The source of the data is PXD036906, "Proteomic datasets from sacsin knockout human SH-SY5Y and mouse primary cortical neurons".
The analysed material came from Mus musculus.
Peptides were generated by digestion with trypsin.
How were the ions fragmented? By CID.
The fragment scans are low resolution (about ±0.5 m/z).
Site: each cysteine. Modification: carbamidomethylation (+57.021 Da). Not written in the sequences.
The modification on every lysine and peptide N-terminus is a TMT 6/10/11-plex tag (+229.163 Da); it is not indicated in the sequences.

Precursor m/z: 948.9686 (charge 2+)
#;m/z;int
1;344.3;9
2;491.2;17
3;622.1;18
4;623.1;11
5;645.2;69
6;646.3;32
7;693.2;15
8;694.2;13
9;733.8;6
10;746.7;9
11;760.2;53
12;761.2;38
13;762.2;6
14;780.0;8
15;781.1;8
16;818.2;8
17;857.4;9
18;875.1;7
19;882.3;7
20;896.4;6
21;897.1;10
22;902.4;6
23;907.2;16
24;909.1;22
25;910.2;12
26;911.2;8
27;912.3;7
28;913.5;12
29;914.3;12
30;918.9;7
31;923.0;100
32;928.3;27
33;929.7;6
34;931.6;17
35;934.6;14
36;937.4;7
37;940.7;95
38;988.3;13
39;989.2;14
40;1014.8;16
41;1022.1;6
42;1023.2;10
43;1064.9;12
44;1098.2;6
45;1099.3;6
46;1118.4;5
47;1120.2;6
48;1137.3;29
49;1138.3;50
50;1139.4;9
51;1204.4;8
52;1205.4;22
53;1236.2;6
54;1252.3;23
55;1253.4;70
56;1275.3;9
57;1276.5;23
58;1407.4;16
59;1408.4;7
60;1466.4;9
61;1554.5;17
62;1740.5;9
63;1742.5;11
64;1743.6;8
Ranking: {"NFMASELDDNVGLSR": 0.99}
Mods: only the fixed ones | Molecular formula: C77[13C]4H130N21[15N]O28S | Precursor mass error: -1.2 ppm | Explained intensity: 39% | Bond coverage: 8 of 14
Assignments: y_6 = 645.2; y_7 = 760.2; y_8 = 875.1; y_9 = 988.3; y_11 = 1204.4; y_12 = 1275.3; b_2 = 491.2; b_3 = 622.1; b_4 = 693.2; b_5 = 780.0; b_6 = 909.1; b_8 = 1137.3; b_9 = 1252.3; y_10-H2O = 1099.3; b_8-NH3 = 1120.2; precursor-NH3(2+) = 940.7; y_6 13C = 646.3; b_6 13C = 910.2